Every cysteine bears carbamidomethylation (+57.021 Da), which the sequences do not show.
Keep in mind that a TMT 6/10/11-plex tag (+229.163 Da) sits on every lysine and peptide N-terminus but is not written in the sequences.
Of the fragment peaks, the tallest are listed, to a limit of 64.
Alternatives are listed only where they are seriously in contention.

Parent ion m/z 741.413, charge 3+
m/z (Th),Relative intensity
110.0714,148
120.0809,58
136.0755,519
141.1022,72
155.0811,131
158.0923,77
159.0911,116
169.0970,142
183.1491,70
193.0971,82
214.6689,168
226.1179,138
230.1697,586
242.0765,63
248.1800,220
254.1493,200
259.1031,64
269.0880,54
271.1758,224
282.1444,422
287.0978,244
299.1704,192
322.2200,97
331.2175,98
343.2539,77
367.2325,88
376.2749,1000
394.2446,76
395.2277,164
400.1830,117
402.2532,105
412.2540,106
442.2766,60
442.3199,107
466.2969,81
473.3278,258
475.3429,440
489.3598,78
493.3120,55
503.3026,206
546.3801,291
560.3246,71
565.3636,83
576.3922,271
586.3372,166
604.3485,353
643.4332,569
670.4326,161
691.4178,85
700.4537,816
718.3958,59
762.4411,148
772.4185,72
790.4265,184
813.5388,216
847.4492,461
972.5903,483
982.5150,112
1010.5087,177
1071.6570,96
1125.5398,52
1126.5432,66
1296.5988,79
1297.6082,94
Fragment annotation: 136.0755 -> immonium Y, 141.1022 -> int. PA-CO, 155.0811 -> int. GP, 159.0911 -> immonium W, 169.0970 -> int. PA, 226.1179 -> int. GPA, 230.1697 -> whole tag, 287.0978 -> int. N[+0.9840]GN, 322.2200 -> y_4++, 331.2175 -> b_1+, 376.2749 -> y_1+, 400.1830 -> int. N[+0.9840]GNL, 402.2532 -> b_2+, 475.3429 -> y_2+, 503.3026 -> b_3+, 546.3801 -> y_3+, 586.3372 -> b_4-H2O+, 604.3485 -> b_4+, 643.4332 -> y_4+, 700.4537 -> y_5+, 772.4185 -> b_5-H2O+, 790.4265 -> b_5+, 813.5388 -> y_6+, 847.4492 -> b_6+, 982.5150 -> a_7+, 1010.5087 -> b_7+, 1125.5398 -> b_8+, 1126.5432 -> b_8+ 13C, 1296.5988 -> b_10+, 1297.6082 -> b_10+ 13C
Possible identities:
#1 TATTWGYN[+0.9840]GNLLGPAVK (confidence 0.95)
Formula: C96[13C]8H162N22[15N]2O29
Explained intensity: 62%
Bonds covered: 15 of 16
Measured neutral mass: 2221.217 Da

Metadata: Enzyme used for proteolysis: trypsin.